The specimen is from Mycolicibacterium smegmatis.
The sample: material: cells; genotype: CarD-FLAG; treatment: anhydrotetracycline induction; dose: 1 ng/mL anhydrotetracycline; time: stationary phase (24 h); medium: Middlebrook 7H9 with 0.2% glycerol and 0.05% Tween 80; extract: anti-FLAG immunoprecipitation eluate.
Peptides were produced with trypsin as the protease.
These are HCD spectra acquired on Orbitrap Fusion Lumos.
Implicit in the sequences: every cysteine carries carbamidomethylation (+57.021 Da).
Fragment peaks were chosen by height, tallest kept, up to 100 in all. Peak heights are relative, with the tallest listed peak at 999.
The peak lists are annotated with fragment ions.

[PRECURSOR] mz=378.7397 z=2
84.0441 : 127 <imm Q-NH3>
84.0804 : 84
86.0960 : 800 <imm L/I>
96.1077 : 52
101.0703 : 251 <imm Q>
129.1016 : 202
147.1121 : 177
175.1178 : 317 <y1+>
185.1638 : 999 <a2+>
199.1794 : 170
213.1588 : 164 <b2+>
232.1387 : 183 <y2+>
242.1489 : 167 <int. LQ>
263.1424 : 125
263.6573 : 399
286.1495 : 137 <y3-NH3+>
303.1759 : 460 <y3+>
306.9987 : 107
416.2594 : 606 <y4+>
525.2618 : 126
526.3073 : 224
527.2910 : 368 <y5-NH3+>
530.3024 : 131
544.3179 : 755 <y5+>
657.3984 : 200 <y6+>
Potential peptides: {"VLQLAGR": "near certain"}
Molecular formula: C33H61N11O9
Calculated monoisotopic mass: 755.4654 Da
Precursor error: -0.7 ppm
Share of listed intensity explained: 75%
Measured neutral mass: 755.465 Da